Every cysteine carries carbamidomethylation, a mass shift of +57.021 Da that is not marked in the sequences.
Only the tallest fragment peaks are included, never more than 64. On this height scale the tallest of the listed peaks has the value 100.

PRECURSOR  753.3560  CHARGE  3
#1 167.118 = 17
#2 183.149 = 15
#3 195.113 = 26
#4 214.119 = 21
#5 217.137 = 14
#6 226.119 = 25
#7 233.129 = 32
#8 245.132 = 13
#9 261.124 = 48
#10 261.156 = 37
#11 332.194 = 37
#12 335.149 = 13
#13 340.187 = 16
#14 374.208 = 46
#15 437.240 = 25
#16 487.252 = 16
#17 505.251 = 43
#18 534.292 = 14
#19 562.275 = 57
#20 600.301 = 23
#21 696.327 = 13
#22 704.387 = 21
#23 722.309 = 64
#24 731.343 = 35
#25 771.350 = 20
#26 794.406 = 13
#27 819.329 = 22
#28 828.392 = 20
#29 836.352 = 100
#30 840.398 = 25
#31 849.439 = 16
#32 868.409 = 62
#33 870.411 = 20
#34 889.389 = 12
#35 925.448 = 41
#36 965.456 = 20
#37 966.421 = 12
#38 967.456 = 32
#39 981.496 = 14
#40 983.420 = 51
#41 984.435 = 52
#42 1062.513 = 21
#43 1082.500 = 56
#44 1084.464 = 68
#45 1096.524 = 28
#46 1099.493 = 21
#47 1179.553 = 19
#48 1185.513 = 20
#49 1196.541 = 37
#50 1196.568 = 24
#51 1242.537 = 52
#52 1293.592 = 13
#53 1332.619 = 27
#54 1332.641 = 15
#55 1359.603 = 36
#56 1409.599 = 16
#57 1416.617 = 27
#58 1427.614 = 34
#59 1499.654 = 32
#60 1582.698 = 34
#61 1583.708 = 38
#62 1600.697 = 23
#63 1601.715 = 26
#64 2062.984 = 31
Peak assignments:
y7	836.352
y9	1084.464
y6	722.309
y5	562.275
y11	1242.537
y8	983.420
internal PYI	374.208
y4	505.251
y13	1427.614
y7-NH3	819.329
b2	214.119
y10	1185.513
y13-H2O	1409.599
y2	335.149
Proposed peptide: VNPYIMIGQGTTFNCGGLCR
Assignment confidence: confident, 99%
Modified residues: only the fixed ones
Chemical formula: C96H152N28O29S3
Theoretical neutral mass: 2257.0442 Da
Bonds covered: 11 of 19
Neutral mass: 2257.046 Da
Stretches of unproven order: V1-N2, P3-I7, G8-Q9, G17-L18, C19-R20

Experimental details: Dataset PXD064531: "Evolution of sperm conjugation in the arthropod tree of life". Experimental condition: organism: Cuerna striata; material: spermatostyles (pooled from several males); extract: SDS-PAGE gel slice, in-gel tryptic digest; fraction: gel slice 2. The digest was prepared with trypsin. Acquired on Orbitrap Fusion Lumos.